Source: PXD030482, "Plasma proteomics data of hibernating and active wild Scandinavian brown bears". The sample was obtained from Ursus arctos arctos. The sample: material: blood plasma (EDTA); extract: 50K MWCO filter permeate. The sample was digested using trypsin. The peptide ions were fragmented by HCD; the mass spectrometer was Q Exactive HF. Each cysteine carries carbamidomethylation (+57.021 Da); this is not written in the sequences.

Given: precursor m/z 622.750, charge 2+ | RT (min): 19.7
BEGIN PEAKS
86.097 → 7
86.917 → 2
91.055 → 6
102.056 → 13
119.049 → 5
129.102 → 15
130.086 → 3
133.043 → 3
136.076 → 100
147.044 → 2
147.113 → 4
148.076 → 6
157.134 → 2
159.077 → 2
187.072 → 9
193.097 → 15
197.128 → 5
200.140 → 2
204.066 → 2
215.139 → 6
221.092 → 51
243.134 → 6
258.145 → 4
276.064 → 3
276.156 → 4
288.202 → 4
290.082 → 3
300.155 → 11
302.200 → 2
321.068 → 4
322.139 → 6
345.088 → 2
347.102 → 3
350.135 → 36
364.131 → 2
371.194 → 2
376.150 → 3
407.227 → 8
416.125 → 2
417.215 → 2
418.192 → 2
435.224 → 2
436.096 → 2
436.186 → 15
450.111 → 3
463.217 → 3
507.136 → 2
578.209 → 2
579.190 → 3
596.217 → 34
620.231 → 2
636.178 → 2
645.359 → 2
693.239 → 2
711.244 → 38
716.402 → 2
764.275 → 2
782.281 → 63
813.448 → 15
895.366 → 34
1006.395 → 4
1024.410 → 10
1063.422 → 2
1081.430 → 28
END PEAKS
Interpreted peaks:
mz,ion
86.10,immonium L/I
102.06,immonium E
129.10,y1-H2O
130.09,y1-NH3
133.04,immonium C(cam)
136.08,immonium Y
147.11,y1
159.08,int GE-CO
187.07,int GE
193.10,a2
215.14,int EL-CO
221.09,b2
243.13,int EL
258.15,y2-H2O
276.06,int DC
276.16,y2
290.08,int CE
300.16,int GEL
321.07,int CC
322.14,a3
347.10,int ADC
350.14,b3
371.19,int GELA
435.22,a4
436.10,int DCC
436.19,y3
450.11,int CCE
463.22,b4
507.14,int ADCC
578.21,y4-H2O
579.19,y4-NH3
596.22,y4
693.24,y5-H2O
711.24,y5
764.28,y6-H2O
782.28,y6
895.37,y7
1006.40,y8-H2O
1024.41,y8
1063.42,y9-H2O
1081.43,y9
Peptide candidates:
1. YGELADCCEK: 0.99
Mods: only the fixed ones | Elemental formula: C50H77N13O20S2 | Theoretical neutral mass: 1243.4849 Da | Cleavages seen: 9 of 9 | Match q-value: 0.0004 | Observed mass: 1243.485 Da | Order not fixed by the main ion series: none